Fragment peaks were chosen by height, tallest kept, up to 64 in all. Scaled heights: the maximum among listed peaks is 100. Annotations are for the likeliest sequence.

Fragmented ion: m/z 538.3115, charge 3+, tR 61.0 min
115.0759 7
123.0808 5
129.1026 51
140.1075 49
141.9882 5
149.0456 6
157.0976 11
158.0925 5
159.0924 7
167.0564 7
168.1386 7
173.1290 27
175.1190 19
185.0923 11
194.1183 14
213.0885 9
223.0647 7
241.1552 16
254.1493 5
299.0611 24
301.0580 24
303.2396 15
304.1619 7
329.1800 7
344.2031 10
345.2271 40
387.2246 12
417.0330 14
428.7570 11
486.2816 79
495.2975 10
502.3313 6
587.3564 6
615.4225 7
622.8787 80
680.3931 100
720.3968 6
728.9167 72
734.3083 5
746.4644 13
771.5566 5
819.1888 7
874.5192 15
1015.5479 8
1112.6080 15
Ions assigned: 175.1190 -> y(1), 345.2271 -> y(3), 304.1619 -> y(5)(2+), 720.3968 -> y(6), 495.2975 -> y(8)(2+), 587.3564 -> y(9)(2+), 622.8787 -> y(10)(2+), 680.3931 -> y(11)(2+), 728.9167 -> y(12)(2+), 486.2816 -> y(12)(3+), 157.0976 -> b(2), 254.1493 -> b(3), 158.0925 -> y(1)-NH3, 129.1026 -> a(2), 185.0923 -> int PD-CO, 213.0885 -> int PD
Candidates, best first:
1. GVPDAK(+56.03)IRIFDLGR | 90%
PTMs: propionylation on K6
Formula: C73H121N21O20
Calculated mass: 1611.9097 Da
Mass error: +1.9 ppm
Explained intensity: 59%
Stretches of unproven order: G1-V2, I7-R8, F10-D11, L12-G13

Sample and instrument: The biological source of the sample is Homo sapiens. The sample: strain: U2OS; material: cells (histone gel bands from total extract). The digest was prepared with trypsin. Peptides were fragmented with HCD and the spectra were recorded on Q Exactive HF.